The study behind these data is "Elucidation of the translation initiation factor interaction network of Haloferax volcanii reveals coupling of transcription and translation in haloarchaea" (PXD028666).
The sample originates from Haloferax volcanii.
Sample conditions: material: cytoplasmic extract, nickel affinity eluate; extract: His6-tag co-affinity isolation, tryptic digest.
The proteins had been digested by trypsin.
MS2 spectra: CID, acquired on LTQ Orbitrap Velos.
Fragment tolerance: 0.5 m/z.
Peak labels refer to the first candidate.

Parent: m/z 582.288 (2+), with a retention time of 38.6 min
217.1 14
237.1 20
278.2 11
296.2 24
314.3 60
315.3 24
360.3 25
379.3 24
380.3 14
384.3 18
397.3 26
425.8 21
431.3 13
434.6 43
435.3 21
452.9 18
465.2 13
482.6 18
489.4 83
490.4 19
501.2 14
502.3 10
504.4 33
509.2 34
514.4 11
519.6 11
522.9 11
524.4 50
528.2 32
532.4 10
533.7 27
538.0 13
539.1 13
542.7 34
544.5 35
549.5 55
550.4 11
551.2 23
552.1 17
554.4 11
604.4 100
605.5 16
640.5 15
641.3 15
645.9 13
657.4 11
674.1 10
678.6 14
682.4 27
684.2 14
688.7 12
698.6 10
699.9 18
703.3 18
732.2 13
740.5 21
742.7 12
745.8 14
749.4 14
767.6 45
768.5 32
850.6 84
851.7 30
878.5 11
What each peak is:
278.2 b3-H2O
296.2 b3
360.3 y3
379.3 b4-H2O
384.3 y6(2+)
397.3 b4
489.4 y4
490.4 y4 13C
604.4 y5
605.5 y5 13C
657.4 b6-H2O
767.6 y6
Peptide: [-17.0265]-QLATYDEKGR
How sure: 99%
Modified residues: cyclisation to pyroglutamate on the N-terminus; Chemical formula: C50H78N14O18; Calculated mass: 1162.5619 Da; Bonds covered: 5 of 9; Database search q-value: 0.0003; Precursor neutral mass: 1162.561 Da